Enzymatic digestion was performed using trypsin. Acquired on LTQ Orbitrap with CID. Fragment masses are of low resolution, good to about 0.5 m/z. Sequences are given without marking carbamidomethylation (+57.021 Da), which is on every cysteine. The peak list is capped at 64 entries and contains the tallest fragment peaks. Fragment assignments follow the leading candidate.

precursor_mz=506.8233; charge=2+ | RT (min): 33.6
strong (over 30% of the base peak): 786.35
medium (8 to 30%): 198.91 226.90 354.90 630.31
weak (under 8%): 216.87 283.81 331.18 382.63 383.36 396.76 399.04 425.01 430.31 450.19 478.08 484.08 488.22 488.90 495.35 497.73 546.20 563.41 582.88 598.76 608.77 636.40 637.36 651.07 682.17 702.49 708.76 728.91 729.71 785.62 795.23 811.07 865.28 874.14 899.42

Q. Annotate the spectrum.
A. 331.18 [y3 +IAK] | 630.31 [y6 +EAV] | 786.35 [y8 +GV] | 450.19 [y9 2+ +L] | 226.90 [b2 +LL] | 383.36 [b4 +GV] | 682.17 [b7 +EAV] | 795.23 [b8 +I] | 198.91 [a2] | 354.90 [a4] | 497.73 [precursor-H2O 2+]

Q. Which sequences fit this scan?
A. LLGVEAVIAK
Probability: 99%

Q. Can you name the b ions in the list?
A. b2, b4, b7 and b8.

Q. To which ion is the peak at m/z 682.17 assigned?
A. Peak at m/z 682.17, assigned b7: the first 7 residues (LLGVEAV), charge 1+.

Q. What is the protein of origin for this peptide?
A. Aconitate hydratase (C8U37_101223, A0A2T5IRD3), residues 796 to 805.

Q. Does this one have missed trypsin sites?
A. No, none.